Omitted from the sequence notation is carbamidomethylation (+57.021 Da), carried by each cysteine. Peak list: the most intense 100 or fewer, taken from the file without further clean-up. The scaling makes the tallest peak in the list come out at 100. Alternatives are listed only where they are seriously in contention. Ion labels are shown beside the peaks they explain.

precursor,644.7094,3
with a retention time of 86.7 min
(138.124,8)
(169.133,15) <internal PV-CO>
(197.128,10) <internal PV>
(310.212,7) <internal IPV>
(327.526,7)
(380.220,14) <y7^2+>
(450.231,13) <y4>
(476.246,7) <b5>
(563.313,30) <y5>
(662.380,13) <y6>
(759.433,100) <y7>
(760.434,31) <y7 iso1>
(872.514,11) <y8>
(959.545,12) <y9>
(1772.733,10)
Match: AASFVLLSALSIPVISTSR (prob. 90%)
PTMs: none
Calculated mass: 1931.1092 Da
Bonds covered: 7 of 18
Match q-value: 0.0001
Stretches of unproven order: A1-V5, L6-L10, S16-R19

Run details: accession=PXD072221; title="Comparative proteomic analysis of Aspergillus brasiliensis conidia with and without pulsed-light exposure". The analysed material came from Aspergillus brasiliensis CBS 101740. Recorded for this sample: strain: CBS 101740; material: conidia; treatment: untreated control; dose: 0 J/cm2. Proteins were subjected to digestion with trypsin. Spectra were acquired on Q Exactive HF.